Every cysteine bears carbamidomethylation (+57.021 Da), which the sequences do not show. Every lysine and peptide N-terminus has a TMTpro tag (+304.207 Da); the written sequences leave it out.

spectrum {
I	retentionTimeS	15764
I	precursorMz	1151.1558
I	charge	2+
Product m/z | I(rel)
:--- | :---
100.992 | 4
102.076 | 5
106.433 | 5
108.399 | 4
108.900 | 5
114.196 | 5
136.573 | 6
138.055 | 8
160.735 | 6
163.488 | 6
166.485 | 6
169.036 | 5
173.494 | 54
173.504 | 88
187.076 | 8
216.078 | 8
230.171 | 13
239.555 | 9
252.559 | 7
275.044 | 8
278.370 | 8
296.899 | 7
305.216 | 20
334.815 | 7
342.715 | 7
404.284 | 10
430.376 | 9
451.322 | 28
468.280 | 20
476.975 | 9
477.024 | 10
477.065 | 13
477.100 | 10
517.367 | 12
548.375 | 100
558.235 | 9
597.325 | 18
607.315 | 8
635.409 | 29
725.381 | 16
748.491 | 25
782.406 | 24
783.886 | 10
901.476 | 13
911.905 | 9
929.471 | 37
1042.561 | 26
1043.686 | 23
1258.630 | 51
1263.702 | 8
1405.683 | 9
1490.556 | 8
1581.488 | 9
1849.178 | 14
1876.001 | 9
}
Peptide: YEQGFITDPVVLSPK (prob. 99%)
Monoisotopic mass: 2300.2913 Da
Bonds covered: 11 of 14
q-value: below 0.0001
Source protein: Inosine-5'-monophosphate dehydrogenase 2 (Impdh2, P24547)
Location: 110-124
Taxon: Mus musculus
Order not fixed by the main ion series: T7-D8, P9-V11
Fragment matches: 305.22 (cleaved tag), 451.32 (y_1+), 468.28 (b_1+), 548.38 (y_2+), 597.33 (b_2+), 635.41 (y_3+), 725.38 (b_3+), 748.49 (y_4+), 782.41 (b_4+), 901.48 (a_5+), 929.47 (b_5+), 1042.56 (b_6+), 1043.69 (y_7+), 1258.63 (b_8+)

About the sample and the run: Sampled organism(s): Mus musculus. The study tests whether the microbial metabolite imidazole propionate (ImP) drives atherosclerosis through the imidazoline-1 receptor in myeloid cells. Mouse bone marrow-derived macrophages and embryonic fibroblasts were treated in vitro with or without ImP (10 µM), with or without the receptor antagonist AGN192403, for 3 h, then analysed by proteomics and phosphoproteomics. enzyme=trypsin. Fragmentation: HCD; instrument: Orbitrap Fusion.